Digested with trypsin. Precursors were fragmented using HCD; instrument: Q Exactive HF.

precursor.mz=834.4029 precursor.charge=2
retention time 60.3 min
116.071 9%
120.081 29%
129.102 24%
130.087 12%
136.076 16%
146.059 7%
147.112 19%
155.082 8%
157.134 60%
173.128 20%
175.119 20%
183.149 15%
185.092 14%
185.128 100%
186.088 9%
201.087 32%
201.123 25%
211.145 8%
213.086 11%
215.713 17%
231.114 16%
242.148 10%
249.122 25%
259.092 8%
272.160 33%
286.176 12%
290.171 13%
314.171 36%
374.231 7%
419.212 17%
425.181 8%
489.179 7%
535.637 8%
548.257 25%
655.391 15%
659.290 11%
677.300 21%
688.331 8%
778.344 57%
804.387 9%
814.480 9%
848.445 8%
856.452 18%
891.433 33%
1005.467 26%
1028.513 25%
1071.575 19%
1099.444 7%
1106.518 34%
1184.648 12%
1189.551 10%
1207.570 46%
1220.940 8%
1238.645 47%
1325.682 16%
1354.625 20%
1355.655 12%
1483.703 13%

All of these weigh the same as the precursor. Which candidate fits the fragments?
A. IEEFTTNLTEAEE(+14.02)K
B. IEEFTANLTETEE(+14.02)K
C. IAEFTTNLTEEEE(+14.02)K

Answer: C, IAEFTTNLTEEEE(+14.02)K. A count of matched b and y ions gives 3 for A, 3 for B and 13 for C.

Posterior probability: 90%
What each peak is:
imm F	120.08
y1-18	129.10
y1-17	130.09
y1	147.11
a2	157.13
b2	185.13
internal AE	201.09
internal FT-18	231.11
internal FT	249.12
internal EE	259.09
y2-18	272.16
a3	286.18
y2	290.17
b3	314.17
y3	419.21
internal TEEE	489.18
y4	548.26
y5-18	659.29
y5	677.30
y6	778.34
y7	891.43
y8	1005.47
y9	1106.52
y10-18	1189.55
y10	1207.57
y11	1354.63